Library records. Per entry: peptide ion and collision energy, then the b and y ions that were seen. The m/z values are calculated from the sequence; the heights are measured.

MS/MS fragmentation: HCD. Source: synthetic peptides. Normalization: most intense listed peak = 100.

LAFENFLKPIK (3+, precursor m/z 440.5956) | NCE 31
[147.113,30] "y1"
[185.128,43] "b2"
[260.197,5] "y2"
[357.250,76] "y3"
[430.274,25] "y7++"
[485.345,30] "y4"
[494.795,34] "y8++"
[568.329,100] "y9++"
[598.429,31] "y5"
[603.848,76] "y10++"
[745.497,30] "y6"
[859.540,71] "y7"
[988.583,36] "y8"

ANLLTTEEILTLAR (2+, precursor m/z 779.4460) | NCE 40
[175.119,15] "y1"
[186.087,100] "b2"
[246.156,6] "y2"
[299.171,34] "b3"
[359.240,6] "y3"
[412.255,1] "b4"
[460.288,11] "y4"
[513.303,1] "b5"
[573.372,13] "y5"
[686.456,17] "y6"
[815.499,20] "y7"
[944.541,16] "y8"
[1045.589,28] "y9"
[1146.636,55] "y10"
[1259.721,21] "y11"
[1372.805,2] "y12"

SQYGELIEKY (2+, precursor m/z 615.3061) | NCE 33
[182.081,10] "y1"
[216.098,100] "b2"
[310.176,42] "y2"
[379.161,7] "b3"
[436.183,2] "b4"
[439.219,24] "y3"
[507.761,1] "y8++"
[552.303,15] "y4"
[565.225,3] "b5"
[665.387,12] "y5"
[678.309,3] "b6"
[791.393,1] "b7"
[794.429,4] "y6"
[851.451,31] "y7"
[1014.514,54] "y8"

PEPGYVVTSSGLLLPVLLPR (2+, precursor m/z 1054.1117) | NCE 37
[175.119,10] "y1"
[227.103,28] "b2"
[272.172,22] "y2"
[385.256,8] "y3"
[498.340,8] "y4"
[544.240,12] "b5"
[643.309,14] "b6"
[694.461,44] "y6"
[807.545,19] "y7"
[920.629,22] "y8"
[1033.713,9] "y9"
[1090.735,28] "y10"
[1177.767,33] "y11"
[1264.799,62] "y12"
[1365.846,100] "y13"
[1464.915,76] "y14"
[1563.983,38] "y15"